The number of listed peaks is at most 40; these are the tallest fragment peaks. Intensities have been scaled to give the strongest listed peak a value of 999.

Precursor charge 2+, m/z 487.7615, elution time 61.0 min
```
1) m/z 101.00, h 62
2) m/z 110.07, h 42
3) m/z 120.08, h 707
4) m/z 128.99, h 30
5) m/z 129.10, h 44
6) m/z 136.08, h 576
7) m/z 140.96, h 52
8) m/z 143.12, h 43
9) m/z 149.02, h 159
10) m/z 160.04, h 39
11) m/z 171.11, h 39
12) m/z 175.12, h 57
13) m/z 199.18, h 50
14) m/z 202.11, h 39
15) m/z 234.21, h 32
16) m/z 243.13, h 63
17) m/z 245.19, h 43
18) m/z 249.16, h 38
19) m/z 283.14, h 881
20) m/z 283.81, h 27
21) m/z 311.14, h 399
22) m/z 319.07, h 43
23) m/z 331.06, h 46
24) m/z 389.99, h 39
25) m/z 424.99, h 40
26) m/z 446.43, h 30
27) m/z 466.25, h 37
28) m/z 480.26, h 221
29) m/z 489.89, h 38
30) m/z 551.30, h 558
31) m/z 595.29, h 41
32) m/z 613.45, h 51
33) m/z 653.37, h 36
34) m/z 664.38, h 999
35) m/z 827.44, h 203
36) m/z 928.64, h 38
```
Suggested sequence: YFLRGYR 45%
Neutral mass: 973.508 Da
Labelled peaks: [(120.08, "F immonium"), (136.08, "Y immonium"), (175.12, "y1"), (283.14, "a2"), (311.14, "b2"), (551.30, "y4"), (664.38, "y5")]

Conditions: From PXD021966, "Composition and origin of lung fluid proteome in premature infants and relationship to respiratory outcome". The sample under study is from Homo sapiens. Conditions of this sample: material: tracheal aspirate; clinical group: intubated premature infant with lung injury. The peptides result from digestion with trypsin. Setup: Q Exactive, HCD.